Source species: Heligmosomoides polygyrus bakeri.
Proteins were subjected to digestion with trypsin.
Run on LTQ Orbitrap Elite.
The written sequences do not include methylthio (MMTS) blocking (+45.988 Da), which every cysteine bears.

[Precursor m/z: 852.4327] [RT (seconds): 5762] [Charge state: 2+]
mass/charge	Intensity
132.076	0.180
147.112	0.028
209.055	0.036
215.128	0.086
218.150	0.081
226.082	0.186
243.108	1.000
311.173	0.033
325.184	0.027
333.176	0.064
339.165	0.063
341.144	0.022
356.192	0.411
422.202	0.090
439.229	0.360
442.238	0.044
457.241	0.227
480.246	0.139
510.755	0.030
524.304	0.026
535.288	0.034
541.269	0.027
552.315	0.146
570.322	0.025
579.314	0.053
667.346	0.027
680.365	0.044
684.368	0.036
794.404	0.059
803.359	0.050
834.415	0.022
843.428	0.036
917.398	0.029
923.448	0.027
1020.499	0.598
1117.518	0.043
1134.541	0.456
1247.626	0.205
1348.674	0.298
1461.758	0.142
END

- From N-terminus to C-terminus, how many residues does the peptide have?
  15 residues.

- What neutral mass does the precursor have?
  1702.851 Da = 2 × (m/z − 1.00728).

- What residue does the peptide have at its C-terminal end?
  The residue is lysine (K).

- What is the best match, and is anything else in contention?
  1. NQLTINPENTVFDAK - 99%

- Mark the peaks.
    147.112 y1
  218.150 y2
  333.176 y3
  480.246 y4
  579.314 y5
  680.365 y6
  794.404 y7
  923.448 y8
  1020.499 y9
  510.755 y9^2
  1134.541 y10
  1247.626 y11
  1348.674 y12
  1461.758 y13
  243.108 b2
  356.192 b3
  457.241 b4
  570.322 b5
  684.368 b6
  1117.518 y10-NH3
  226.082 b2-NH3
  339.165 b3-NH3
  439.229 b4-H2O
  552.315 b5-H2O
  667.346 b6-NH3
  843.428 precursor-H2O^2
  341.144 NPE internal